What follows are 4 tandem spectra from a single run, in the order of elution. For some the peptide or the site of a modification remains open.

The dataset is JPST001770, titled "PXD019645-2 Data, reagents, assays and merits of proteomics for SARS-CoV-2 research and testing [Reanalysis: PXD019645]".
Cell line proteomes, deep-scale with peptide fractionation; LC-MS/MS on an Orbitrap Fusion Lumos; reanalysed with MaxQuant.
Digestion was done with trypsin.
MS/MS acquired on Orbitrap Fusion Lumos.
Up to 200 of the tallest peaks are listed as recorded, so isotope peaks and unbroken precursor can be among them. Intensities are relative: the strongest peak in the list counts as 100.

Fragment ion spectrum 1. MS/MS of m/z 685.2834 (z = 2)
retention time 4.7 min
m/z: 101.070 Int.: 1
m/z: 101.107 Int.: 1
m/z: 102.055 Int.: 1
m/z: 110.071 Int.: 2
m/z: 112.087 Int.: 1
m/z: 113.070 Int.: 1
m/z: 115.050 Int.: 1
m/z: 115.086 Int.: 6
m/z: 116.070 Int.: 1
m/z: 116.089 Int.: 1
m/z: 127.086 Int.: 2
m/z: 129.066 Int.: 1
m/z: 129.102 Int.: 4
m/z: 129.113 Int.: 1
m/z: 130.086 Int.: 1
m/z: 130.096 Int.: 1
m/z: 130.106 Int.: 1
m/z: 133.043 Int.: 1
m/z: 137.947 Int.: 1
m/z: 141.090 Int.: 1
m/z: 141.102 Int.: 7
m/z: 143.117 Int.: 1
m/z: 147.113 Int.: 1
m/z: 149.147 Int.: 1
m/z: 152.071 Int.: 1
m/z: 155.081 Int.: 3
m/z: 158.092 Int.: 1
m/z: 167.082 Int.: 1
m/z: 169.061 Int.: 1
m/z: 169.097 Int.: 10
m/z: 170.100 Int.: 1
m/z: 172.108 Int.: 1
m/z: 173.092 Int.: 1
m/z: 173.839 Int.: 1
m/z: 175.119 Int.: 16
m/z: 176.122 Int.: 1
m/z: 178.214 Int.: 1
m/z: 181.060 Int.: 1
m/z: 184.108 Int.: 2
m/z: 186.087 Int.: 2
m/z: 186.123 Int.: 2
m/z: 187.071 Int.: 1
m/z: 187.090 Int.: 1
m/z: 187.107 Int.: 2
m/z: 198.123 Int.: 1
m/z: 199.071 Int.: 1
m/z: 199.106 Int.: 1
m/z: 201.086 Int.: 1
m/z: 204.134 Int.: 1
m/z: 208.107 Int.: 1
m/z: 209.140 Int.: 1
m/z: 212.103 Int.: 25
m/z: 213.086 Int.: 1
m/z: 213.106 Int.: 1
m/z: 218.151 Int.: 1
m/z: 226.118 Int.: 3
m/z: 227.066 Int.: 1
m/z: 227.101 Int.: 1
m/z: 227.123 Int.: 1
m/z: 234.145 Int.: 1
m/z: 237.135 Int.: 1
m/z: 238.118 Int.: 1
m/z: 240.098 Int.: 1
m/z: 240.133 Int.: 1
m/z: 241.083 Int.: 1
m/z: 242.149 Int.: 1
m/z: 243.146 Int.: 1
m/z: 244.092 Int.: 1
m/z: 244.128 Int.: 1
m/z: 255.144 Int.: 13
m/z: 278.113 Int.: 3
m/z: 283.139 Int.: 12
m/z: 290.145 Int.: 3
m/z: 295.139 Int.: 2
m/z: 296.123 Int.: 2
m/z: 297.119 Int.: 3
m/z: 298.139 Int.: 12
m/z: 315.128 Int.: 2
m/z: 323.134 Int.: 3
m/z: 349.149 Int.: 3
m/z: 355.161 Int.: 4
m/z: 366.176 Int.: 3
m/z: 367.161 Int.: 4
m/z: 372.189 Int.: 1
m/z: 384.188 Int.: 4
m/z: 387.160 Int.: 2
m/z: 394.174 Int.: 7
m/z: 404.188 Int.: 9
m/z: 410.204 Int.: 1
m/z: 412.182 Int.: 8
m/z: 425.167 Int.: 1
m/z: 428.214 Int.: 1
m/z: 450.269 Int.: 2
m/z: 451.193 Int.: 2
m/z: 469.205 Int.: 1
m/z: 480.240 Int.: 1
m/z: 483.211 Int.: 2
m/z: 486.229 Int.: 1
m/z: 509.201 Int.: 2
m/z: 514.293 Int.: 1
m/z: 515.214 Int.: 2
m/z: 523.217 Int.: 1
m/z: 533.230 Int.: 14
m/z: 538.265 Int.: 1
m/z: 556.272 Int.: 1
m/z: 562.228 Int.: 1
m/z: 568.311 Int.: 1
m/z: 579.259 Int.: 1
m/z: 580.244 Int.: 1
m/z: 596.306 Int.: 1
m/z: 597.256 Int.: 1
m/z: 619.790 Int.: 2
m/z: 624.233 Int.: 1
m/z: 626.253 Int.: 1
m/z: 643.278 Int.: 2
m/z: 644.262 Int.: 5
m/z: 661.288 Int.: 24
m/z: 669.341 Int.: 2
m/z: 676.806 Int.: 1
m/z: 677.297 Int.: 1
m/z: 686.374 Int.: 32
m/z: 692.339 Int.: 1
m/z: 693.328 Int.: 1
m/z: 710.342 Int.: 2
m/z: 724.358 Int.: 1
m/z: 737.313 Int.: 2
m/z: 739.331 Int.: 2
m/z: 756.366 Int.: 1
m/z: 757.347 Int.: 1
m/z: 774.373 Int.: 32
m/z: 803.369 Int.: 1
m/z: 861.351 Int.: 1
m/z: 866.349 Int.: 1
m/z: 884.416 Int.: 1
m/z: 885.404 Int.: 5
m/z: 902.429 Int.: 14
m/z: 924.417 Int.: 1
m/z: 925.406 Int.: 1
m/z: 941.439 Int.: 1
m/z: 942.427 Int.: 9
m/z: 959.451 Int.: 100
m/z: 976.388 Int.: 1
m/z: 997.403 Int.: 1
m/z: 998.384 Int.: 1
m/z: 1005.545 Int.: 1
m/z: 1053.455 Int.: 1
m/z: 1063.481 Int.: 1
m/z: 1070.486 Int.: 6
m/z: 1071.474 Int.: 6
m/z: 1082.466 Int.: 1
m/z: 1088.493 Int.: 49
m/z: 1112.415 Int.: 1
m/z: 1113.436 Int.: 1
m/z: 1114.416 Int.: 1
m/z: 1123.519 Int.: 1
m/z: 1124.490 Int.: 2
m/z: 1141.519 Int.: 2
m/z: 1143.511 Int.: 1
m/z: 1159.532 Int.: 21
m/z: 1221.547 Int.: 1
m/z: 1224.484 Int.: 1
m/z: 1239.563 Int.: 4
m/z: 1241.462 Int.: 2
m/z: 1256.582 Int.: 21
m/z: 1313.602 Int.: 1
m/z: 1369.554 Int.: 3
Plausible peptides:
1. KEDMELDDC[+57.0215]SK, highly likely
Mods: carbamidomethylation on C9 | Mass error: -1.1 ppm
Fragment annotation: 101.107 is a1; 102.055 is E immonium; 129.102 is y1-H2O; 130.086 is y1-NH3; 133.043 is C(cam) immonium; 147.113 is y1; 234.145 is y2; 240.133 is b2-H2O; 355.161 is b3-H2O; 394.174 is y3; 425.167 is y7-NH3++; 509.201 is y4; 624.233 is y5; 737.313 is y6; 866.349 is y7; 976.388 is b8; 997.403 is y8; 1112.415 is y9; 1241.462 is y10; 1369.554 is precursor

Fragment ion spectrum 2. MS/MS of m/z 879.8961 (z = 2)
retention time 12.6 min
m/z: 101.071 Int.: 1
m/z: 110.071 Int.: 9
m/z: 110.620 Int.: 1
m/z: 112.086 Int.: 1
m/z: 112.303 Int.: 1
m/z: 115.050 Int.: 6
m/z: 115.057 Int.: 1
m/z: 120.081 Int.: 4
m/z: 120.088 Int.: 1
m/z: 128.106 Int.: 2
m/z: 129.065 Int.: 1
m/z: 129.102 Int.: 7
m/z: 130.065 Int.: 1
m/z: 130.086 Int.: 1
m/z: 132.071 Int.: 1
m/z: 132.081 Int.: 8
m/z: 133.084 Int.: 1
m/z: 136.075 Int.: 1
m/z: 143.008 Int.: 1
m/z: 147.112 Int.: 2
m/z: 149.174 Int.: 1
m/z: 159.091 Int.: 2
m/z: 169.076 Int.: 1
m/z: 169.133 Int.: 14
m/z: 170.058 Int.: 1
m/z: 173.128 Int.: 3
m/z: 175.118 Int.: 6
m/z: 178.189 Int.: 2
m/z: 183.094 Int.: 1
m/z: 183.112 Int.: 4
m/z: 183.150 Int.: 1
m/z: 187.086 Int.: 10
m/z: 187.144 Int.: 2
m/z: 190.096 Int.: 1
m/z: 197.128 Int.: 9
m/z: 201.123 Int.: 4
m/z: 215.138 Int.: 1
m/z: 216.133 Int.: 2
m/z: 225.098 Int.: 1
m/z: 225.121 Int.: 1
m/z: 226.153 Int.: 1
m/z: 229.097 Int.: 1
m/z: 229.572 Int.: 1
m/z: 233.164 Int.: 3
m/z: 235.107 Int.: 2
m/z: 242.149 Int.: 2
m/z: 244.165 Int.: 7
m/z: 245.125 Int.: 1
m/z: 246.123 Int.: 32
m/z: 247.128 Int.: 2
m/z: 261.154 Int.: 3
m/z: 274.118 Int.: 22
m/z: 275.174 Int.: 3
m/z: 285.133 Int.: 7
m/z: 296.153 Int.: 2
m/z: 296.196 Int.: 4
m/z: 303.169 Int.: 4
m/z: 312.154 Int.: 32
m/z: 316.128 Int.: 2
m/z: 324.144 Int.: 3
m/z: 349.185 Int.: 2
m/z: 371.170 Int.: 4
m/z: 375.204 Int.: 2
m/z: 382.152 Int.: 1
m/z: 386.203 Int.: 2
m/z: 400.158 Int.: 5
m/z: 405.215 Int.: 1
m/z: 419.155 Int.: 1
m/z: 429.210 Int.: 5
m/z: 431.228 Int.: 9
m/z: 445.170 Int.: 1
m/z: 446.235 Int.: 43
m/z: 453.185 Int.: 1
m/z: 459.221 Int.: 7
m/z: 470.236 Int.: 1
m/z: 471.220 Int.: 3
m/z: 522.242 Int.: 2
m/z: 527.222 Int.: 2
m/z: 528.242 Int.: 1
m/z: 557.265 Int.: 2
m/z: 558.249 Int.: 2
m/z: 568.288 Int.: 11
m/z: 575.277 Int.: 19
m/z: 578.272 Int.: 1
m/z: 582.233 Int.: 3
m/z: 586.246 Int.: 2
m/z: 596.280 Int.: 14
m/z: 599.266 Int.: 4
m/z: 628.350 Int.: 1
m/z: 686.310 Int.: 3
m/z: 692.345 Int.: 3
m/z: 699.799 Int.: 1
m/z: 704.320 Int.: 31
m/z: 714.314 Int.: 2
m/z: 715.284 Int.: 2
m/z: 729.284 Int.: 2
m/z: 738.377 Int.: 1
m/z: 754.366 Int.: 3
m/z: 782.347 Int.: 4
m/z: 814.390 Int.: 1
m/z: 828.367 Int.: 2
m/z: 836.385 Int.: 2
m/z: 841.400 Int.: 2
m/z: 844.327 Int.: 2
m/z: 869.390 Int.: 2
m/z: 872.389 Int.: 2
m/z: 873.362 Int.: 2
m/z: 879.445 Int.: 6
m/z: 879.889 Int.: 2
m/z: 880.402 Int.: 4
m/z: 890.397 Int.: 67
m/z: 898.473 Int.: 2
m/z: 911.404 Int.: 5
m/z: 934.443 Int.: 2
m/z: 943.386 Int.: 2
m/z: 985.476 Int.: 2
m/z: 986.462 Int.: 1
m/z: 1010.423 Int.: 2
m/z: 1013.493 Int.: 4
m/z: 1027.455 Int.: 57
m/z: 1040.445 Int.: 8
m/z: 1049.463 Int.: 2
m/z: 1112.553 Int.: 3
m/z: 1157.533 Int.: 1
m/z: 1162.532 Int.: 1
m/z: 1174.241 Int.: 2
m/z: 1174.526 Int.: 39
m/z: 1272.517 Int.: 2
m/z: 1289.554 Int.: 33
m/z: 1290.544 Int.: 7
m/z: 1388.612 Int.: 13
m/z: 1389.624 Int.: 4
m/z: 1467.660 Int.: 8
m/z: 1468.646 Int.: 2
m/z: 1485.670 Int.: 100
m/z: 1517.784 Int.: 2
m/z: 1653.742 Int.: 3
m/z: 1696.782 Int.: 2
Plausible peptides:
1. SWPVDFHWEEPSSR, almost certain
Mods: none | Mass error: -1.2 ppm
Fragment annotation: 110.071 is H immonium; 112.086 is R-NH3 immonium; 120.081 is F immonium; 159.091 is W immonium; 169.133 is internal PV-CO; 175.118 is y1; 197.128 is internal PV; 245.125 is y2-NH3; 246.123 is a2; 247.128 is a2 M+1; 274.118 is b2; 285.133 is internal FH; 312.154 is internal PVD; 316.128 is internal WE; 324.144 is internal HW; 349.185 is y3; 371.170 is b3; 400.158 is internal DFH; 429.210 is y4-NH3; 445.170 is internal WEE; 446.235 is y4; 453.185 is internal HWE; 459.221 is internal PVDF; 470.236 is b4; 528.242 is b8++; 557.265 is y5-H2O; 558.249 is y5-NH3; 575.277 is y5; 582.233 is internal HWEE; 596.280 is internal PVDFH; 686.310 is y6-H2O; 704.320 is y6; 836.385 is y13++; 841.400 is a7; 869.390 is b7; 872.389 is y7-H2O; 879.889 is precursor++; 890.397 is y7; 1010.423 is y8-NH3; 1027.455 is y8; 1174.526 is y9; 1272.517 is y10-NH3; 1289.554 is y10; 1388.612 is y11; 1389.624 is y11 M+1; 1467.660 is y12-H2O; 1485.670 is y12; 1653.742 is y13-H2O

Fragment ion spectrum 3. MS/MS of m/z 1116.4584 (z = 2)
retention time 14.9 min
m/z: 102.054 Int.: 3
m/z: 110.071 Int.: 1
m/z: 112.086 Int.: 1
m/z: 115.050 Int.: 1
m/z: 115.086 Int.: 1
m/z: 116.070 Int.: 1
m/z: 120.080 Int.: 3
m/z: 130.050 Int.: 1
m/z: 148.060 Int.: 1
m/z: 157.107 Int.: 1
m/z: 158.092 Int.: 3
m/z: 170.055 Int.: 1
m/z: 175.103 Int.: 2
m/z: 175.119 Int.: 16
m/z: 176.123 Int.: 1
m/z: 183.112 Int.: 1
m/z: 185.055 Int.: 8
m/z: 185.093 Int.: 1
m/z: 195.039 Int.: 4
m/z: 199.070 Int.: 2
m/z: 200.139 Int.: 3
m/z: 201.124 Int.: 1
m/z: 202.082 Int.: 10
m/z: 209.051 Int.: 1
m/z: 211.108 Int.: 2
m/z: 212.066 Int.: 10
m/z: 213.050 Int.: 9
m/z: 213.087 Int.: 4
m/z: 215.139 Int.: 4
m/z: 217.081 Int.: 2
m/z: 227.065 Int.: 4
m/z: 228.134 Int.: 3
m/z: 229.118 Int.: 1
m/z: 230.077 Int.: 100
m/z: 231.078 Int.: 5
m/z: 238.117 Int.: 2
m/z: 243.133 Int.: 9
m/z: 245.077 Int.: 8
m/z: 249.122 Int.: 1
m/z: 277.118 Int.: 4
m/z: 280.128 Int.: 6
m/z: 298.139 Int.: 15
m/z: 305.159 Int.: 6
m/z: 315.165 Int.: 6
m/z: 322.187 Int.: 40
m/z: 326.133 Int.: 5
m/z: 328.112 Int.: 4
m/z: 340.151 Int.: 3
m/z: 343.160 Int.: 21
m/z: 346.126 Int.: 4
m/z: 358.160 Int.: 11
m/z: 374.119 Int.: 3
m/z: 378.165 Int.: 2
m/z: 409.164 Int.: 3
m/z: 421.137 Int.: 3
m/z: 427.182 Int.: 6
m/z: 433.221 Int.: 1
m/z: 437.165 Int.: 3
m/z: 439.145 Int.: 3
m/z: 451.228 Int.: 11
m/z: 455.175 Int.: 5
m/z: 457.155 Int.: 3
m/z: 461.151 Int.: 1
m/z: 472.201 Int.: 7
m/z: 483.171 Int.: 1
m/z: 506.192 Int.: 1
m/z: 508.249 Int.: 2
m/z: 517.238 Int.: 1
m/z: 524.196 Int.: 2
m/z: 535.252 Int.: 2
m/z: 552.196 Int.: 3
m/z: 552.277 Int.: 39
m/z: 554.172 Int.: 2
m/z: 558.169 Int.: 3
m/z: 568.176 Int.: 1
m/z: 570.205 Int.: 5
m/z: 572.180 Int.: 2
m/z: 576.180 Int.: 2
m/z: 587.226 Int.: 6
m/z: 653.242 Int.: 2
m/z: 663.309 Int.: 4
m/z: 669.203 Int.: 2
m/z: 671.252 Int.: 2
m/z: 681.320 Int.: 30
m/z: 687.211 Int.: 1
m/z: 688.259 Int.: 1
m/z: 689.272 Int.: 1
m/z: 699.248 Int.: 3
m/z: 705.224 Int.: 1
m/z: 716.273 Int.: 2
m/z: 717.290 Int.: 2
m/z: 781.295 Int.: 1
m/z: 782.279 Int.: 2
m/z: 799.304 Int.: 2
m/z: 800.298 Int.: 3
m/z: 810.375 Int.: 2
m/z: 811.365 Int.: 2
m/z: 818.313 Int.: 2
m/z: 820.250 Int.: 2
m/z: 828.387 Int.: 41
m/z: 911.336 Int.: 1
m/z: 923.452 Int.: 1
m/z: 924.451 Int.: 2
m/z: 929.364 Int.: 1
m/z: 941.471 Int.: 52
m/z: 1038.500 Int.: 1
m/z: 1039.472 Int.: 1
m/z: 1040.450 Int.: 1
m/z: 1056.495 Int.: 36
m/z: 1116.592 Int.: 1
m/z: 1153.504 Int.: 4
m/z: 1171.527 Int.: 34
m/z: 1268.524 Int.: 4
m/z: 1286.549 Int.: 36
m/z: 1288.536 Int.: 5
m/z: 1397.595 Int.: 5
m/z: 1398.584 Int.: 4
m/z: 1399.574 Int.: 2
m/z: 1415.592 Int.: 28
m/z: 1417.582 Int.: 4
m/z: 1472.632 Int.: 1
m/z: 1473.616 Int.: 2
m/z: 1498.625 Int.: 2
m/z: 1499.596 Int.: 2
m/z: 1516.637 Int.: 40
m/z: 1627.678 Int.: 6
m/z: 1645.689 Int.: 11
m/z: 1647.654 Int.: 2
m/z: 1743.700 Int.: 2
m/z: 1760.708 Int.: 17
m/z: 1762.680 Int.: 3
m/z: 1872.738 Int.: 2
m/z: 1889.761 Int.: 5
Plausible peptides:
1. DNLEDETEDDDLFETEFR, almost certain
Mods: none | Mass error: -0.2 ppm
Fragment annotation: 102.054 is E immonium; 112.086 is R-NH3 immonium; 120.080 is F immonium; 157.107 is y1-H2O; 158.092 is y1-NH3; 175.119 is y1; 176.123 is y1 M+1; 200.139 is internal NL-CO; 201.124 is internal DL-CO; 202.082 is a2; 212.066 is b2-H2O; 213.050 is b2-NH3; 215.139 is internal LE-CO; 217.081 is internal ED-CO; 227.065 is internal ED-H2O; 228.134 is internal NL; 229.118 is internal DL; 230.077 is b2; 231.078 is b2 M+1; 243.133 is internal LE; 245.077 is internal ED; 249.122 is internal FE-CO; 277.118 is internal FE; 305.159 is y2-NH3; 315.165 is a3; 322.187 is y2; 326.133 is b3-NH3; 328.112 is internal DET-H2O; 340.151 is internal LED-H2O; 343.160 is b3; 346.126 is internal DET; 358.160 is internal LED; 374.119 is internal EDE; 378.165 is internal FET; 433.221 is y3-H2O; 451.228 is y3; 455.175 is b4-NH3; 461.151 is internal TEDD; 472.201 is b4; 535.252 is y4-NH3; 552.277 is y4; 570.205 is b5-NH3; 587.226 is b5; 663.309 is y5-H2O; 681.320 is y5; 699.248 is b6-NH3; 716.273 is b6; 799.304 is b7-H2O; 800.298 is b7-NH3; 810.375 is y6-H2O; 811.365 is y6-NH3; 828.387 is y6; 923.452 is y7-H2O; 924.451 is y7-NH3; 941.471 is y7; 1039.472 is y8-NH3; 1056.495 is y8; 1153.504 is y9-H2O; 1171.527 is y9; 1286.549 is y10; 1397.595 is y11-H2O; 1415.592 is y11; 1498.625 is y12-H2O; 1499.596 is y12-NH3; 1516.637 is y12; 1627.678 is y13-H2O; 1645.689 is y13; 1743.700 is y14-NH3; 1760.708 is y14; 1872.738 is y15-NH3; 1889.761 is y15

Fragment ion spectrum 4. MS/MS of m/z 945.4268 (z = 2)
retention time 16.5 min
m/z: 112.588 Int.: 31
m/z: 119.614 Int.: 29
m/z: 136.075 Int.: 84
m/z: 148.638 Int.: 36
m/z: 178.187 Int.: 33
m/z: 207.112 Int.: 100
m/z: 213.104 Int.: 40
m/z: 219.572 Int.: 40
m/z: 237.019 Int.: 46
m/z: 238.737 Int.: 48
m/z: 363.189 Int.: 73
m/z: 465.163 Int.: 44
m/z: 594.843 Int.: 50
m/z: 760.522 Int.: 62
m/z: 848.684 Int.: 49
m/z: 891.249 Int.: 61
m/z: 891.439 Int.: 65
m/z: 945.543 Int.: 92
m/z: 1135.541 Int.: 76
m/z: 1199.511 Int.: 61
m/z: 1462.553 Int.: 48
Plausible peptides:
1. AYDDLLDEFM[+15.9949]QAVTDK, about even
Fragment annotation: 136.075 is Y immonium; 207.112 is a2; 363.189 is y3; 465.163 is b4; 1199.511 is y10